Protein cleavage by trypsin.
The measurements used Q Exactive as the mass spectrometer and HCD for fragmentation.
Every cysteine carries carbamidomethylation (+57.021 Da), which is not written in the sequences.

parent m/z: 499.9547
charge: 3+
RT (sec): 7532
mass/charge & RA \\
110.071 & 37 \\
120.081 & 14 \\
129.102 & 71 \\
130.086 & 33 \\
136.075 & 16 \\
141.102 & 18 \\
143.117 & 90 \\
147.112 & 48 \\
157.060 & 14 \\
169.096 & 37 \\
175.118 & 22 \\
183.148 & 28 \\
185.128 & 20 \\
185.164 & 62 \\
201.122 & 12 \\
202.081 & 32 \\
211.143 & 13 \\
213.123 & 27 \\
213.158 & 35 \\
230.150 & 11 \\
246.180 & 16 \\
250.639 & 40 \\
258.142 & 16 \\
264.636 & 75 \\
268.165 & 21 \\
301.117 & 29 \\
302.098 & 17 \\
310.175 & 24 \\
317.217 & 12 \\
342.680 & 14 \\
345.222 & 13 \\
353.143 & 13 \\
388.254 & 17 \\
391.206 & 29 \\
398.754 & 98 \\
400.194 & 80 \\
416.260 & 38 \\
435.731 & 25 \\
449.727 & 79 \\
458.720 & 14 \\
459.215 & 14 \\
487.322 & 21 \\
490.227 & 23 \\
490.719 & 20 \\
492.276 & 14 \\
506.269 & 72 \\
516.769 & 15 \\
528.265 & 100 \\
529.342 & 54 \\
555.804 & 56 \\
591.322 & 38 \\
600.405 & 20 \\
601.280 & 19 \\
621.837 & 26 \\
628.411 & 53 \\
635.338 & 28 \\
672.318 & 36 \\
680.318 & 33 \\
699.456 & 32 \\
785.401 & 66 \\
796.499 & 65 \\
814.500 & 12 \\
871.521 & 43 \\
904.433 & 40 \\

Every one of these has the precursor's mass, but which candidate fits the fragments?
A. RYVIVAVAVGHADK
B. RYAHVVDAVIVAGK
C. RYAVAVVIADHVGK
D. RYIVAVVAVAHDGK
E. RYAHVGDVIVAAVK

Option E, RYAHVGDVIVAAVK. Per candidate, the matched b and y ions number 1 for A, 7 for B, 2 for C, 1 for D and 17 for E.

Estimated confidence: secure
Ions assigned:
528.27  b4
400.19  b7 2+
449.73  b8 2+
264.64  b4 2+
506.27  b9 2+
129.10  y1-H2O
185.16  internal-VI-CO
555.80  b10 2+
147.11  y1
871.52  y9
591.32  b11 2+
110.07  Imm-H
213.16  internal-VI
130.09  y1-NH3
391.21  b3
487.32  y5
600.41  y6
388.25  y4
246.18  y2
136.08  Imm-Y
342.68  b6 2+
814.50  y8
317.22  y3